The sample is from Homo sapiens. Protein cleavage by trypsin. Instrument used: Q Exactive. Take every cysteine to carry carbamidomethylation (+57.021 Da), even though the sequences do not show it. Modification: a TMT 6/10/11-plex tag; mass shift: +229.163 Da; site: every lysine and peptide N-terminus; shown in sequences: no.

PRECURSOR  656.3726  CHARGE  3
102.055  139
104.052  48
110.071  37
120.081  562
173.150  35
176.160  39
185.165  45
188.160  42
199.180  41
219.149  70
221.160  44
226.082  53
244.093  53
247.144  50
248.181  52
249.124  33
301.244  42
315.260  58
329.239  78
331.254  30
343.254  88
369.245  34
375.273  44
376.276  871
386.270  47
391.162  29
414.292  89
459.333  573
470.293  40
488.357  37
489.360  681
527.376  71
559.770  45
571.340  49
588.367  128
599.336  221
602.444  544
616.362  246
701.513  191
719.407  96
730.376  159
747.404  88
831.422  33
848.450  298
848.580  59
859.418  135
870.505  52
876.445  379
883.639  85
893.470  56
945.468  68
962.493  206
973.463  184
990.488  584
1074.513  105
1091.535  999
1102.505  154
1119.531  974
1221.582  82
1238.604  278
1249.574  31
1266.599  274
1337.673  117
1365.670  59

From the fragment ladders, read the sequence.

At charge 3+, a precursor m/z of 656.3726 gives a neutral mass of 1966.096 Da.

From a start of water plus a proton (19.018), the y ions read from the C-terminal end:
y1 376.276: +357.258 = K(+229.16)
y2 489.360: +113.084 = L/I
y3 602.444: +113.084 = L/I
y4 701.513: +99.069 = V
y5 848.580: +147.067 = F
From the last y ion up to MH+: 1118.52 = a gap that this step does not resolve

b series, reading in from the N-terminus, initial value a proton (1.007):
b1 386.270: +385.263 = R with the terminal +229.16
b3 616.362: +230.092 = maybe E + T, or M + V; order not shown
b4 747.404: +131.042 = M
b5 876.445: +129.041 = E
b6 990.488: +114.043 = N
b7 1119.531: +129.043 = E
b8 1266.599: +147.068 = F
b9 1365.670: +99.071 = V
From: last b ion; to: whole peptide (MH+ - H2O); difference: 583.42 = a gap that this step does not resolve

These singly charged ions give only part of the sequence: R[230.092 Da]MENEFVLLK. L = Leu or Ile.

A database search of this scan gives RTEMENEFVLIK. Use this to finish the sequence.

TE accounts for the 230.092 gap (calc. 230.090).
The whole peptide comes to 1966.096 Da, against 1966.096 measured.

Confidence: very strong
Peak labels: 1091.535 = a7, 1119.531 = b7, 376.276 = y1, 489.360 = y2, 990.488 = b6, 120.081 = immonium F, 602.444 = y3, 876.445 = b5, 848.450 = a5, 1238.604 = a8, 1266.599 = b8, 616.362 = b3, 599.336 = b3-17, 962.493 = a6, 701.513 = y4, 973.463 = b6-17, 730.376 = b4-17, 1102.505 = b7-17, 102.055 = immonium E, 859.418 = b5-17, 588.367 = a3, 1337.673 = a9, 719.407 = a4, 747.404 = b4, 219.149 = internal FV-28, 848.580 = y5, 1365.670 = b9, 244.093 = internal EN, 226.082 = internal EN-18, 247.144 = internal FV, 104.052 = immonium M, 386.270 = b1, 470.293 = b2-17, 1249.574 = b8-17, 391.162 = internal NEF